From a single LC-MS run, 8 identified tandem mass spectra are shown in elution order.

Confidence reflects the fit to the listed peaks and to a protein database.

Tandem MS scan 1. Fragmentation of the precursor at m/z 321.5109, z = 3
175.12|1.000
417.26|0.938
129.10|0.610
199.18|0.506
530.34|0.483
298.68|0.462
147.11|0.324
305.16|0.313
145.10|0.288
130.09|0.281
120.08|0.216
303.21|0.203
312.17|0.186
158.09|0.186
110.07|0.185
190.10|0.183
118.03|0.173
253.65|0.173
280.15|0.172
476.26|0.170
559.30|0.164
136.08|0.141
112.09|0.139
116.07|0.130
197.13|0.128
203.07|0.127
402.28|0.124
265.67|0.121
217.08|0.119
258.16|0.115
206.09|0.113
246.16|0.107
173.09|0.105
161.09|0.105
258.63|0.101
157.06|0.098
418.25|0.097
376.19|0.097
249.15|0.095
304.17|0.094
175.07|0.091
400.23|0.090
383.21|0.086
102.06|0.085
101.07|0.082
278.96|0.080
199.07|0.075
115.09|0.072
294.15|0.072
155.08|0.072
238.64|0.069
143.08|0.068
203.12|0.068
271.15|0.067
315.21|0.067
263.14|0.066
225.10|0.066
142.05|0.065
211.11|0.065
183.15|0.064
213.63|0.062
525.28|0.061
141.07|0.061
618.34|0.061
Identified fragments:
mz,ion
147.11,y1
618.34,y5
173.09,b2
129.10,y1-H2O
130.09,y1-NH3
155.08,b2-H2O
145.10,a2
102.06,imm E
Assignment: TATAEDVKK 0.90

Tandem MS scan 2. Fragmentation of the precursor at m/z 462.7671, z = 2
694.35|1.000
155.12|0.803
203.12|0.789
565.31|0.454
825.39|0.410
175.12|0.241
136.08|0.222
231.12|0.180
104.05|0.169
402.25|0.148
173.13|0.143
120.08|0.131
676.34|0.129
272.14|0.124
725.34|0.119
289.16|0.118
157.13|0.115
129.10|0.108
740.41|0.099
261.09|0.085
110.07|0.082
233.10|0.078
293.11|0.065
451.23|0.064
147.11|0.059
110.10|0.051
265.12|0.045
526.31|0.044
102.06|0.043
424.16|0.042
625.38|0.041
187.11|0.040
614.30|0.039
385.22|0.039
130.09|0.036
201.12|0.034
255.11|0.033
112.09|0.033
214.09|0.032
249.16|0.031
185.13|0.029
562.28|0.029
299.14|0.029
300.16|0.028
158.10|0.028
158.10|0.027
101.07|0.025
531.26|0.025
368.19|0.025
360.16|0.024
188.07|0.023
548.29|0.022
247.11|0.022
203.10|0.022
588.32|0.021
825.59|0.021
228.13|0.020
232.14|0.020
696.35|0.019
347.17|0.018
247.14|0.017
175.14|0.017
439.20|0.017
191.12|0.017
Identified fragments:
mz,ion
175.12,y1
526.31,y4
625.38,y5
740.41,y6
185.13,b2
300.16,b3
158.10,y1-NH3
157.13,a2
110.07,imm H
112.09,imm R-NH3
Assignment: AIDVTLHR 0.90
Probably co-isolated: VMEYINR [z=2] - b2 231.12, y2 289.16, b3 360.16, y3 402.25, y4 565.31, y5 694.35, y6 825.39

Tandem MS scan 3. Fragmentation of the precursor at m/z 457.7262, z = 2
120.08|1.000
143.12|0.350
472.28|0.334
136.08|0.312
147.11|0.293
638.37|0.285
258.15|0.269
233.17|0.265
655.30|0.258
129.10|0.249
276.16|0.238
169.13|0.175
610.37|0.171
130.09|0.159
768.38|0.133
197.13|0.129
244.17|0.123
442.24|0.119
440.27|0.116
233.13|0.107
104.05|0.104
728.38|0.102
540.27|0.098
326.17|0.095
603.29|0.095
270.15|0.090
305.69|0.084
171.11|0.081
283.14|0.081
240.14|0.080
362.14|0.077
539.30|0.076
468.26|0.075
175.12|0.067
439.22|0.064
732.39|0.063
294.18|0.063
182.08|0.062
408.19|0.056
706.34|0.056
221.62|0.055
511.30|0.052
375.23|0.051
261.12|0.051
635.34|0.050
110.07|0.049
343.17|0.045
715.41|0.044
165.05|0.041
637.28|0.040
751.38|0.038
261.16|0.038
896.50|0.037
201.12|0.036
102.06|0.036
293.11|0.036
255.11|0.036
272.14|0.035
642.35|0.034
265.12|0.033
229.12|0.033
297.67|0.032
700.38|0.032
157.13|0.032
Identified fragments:
mz,ion
147.11,y1
294.18,y2
408.19,y6^2
197.13,b2
129.10,y1-H2O
130.09,y1-NH3
751.38,y6-CH4SO
169.13,a2
104.05,imm M
120.08,imm F
136.08,imm Y
Assignment: VPNM[Oxidation]YFK 0.95
Probably co-isolated: FLDTYEK [z=2] - b2 261.16, y2 276.16, y3 439.22, y4 540.27, y5 655.30, y6 768.38

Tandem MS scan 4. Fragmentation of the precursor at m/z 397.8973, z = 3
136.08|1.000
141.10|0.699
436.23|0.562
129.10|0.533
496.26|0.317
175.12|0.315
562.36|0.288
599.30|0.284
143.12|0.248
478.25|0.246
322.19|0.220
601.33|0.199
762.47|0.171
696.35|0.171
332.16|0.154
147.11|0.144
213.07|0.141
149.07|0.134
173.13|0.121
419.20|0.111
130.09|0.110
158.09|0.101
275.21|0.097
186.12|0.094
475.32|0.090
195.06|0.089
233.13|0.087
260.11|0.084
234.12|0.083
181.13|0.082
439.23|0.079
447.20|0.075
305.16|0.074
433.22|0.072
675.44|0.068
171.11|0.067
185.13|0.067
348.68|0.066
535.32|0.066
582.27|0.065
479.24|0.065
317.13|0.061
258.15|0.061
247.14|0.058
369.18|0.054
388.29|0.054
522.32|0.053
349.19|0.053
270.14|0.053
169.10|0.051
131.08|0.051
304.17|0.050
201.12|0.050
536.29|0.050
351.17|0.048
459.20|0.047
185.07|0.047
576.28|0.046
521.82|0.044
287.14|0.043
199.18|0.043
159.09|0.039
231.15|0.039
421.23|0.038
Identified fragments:
mz,ion
147.11,y1
275.21,y2
388.29,y3
475.32,y4
562.36,y5
675.44,y6
762.47,y7
260.11,b2
317.13,b3
129.10,y1-H2O
130.09,y1-NH3
521.82,y10-H2O^2
Assignment: MQGLSLSSLKK 0.90

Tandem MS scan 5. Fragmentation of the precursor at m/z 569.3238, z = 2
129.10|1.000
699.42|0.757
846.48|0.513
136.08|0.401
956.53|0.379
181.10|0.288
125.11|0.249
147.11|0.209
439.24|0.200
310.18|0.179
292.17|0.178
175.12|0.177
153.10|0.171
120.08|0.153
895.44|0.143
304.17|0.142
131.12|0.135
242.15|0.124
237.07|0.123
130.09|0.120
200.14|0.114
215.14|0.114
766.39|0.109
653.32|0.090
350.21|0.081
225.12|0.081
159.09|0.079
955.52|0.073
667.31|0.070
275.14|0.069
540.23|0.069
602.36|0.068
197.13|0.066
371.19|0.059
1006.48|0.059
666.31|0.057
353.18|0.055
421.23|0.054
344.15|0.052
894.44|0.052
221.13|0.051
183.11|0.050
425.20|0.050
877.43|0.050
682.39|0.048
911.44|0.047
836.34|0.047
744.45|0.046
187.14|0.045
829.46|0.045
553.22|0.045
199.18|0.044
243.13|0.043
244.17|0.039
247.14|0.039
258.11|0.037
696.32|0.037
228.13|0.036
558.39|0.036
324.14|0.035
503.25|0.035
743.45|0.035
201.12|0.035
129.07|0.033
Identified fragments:
mz,ion
175.12,y1
602.36,y5
699.42,y6
350.21,y6^2
846.48,y7
292.17,b2
439.24,b3
682.39,y6-NH3
829.46,y7-NH3
275.14,b2-NH3
421.23,b3-H2O
120.08,imm F
136.08,imm Y
Assignment: YKFPTVLNR 0.99

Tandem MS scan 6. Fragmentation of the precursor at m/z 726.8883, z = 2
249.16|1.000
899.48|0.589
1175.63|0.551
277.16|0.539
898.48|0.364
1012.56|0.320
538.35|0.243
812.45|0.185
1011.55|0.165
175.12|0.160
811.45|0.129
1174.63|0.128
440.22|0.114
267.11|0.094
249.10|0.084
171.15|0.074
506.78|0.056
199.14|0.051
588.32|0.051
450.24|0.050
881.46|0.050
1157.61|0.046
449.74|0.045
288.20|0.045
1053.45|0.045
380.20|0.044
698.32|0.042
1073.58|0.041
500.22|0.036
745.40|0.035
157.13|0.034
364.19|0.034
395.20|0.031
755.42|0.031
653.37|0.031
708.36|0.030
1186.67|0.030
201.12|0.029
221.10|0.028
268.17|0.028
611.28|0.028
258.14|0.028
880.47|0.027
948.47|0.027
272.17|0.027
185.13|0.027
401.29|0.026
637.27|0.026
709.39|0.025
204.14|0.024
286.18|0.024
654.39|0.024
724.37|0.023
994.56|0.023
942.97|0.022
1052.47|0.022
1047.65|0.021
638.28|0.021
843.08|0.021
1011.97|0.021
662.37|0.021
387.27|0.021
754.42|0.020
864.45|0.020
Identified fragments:
mz,ion
745.40,y6
1073.58,y9
1186.67,y10
662.37,y11^2
267.11,b2
380.20,b3
258.14,y2-NH3
Assignment: EHLTNIWNGLQK 0.90
Probably co-isolated: YIYLSGTDHIIR [z=2] - y1 175.12, b2 277.16, y2 288.20, y3 401.29, b3 440.22, y4 538.35, y5 653.37, y6 754.42, y7 811.45, y8 898.48, y10 1174.63

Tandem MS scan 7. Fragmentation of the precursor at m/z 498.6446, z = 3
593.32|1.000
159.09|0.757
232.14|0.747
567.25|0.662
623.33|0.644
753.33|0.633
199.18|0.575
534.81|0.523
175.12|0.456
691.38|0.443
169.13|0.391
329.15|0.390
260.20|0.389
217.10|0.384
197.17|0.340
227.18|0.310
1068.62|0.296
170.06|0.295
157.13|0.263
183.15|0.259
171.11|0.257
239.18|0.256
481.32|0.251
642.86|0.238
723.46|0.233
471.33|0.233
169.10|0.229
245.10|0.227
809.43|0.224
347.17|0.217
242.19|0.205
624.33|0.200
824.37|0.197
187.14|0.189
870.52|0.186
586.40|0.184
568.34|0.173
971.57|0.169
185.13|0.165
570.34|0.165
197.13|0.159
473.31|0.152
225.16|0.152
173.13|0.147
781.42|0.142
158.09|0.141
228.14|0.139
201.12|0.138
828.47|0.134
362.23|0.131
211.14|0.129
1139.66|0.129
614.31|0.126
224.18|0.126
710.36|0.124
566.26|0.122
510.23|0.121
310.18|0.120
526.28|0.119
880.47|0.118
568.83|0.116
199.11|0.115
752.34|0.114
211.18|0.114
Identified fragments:
mz,ion
260.20,y2
473.31,y4
586.40,y5
723.46,y6
362.23,y6^2
870.52,y7
971.57,y8
1068.62,y9
534.81,y9^2
1139.66,y10
570.34,y10^2
242.19,b2
568.34,b10^2
224.18,b2-H2O
225.16,b2-NH3
169.13,b3-H2O^2
710.36,internal PTFHLN
Assignment: KLIAPTFHLNVLK 0.99

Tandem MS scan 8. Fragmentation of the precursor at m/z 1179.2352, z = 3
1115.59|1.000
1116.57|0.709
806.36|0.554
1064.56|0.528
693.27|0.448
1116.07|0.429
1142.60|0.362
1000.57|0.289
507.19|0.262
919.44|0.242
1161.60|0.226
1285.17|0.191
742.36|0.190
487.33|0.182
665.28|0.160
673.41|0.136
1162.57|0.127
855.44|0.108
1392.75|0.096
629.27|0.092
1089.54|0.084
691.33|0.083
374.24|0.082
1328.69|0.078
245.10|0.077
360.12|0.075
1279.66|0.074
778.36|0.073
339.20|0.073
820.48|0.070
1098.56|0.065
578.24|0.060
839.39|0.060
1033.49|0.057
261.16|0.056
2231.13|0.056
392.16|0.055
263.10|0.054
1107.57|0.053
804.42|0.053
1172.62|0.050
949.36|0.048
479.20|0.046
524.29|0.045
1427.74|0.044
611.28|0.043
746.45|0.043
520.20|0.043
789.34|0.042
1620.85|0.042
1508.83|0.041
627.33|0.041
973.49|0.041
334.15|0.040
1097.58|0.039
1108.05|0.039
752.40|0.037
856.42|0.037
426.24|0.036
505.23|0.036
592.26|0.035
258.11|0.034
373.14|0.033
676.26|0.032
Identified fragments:
mz,ion
524.29,y4
752.40,y6
426.24,y7^2
1142.60,y10
1279.66,y11
1392.75,y12
1620.85,y14
2231.13,y20
1116.07,y20^2
1172.62,y21^2
1285.17,y23^2
1328.69,y24^2
263.10,b2
520.20,b5
1107.57,y20-NH3^2
245.10,b2-H2O
676.26,b7-H2O
258.11,internal AGE
339.20,internal PQI
373.14,internal DAGE
611.28,internal PVQNGD
1116.57,y20^2 M+1
Assignment: FDAGESSWSPQIPVQNGDIDLHPGHVVESYVR 0.90

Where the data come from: Organism(s): Bombyx mori. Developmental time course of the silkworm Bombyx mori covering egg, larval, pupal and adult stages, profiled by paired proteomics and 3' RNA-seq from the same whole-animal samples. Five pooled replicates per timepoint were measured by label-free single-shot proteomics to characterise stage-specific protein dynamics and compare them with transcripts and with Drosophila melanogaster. Recorded for this sample: material: whole animal; time: pupa, day 3 post-pupation; stage: pupa. Digestion: trypsin. For these measurements the instrument was Orbitrap Exploris 480 and fragmentation was done by HCD.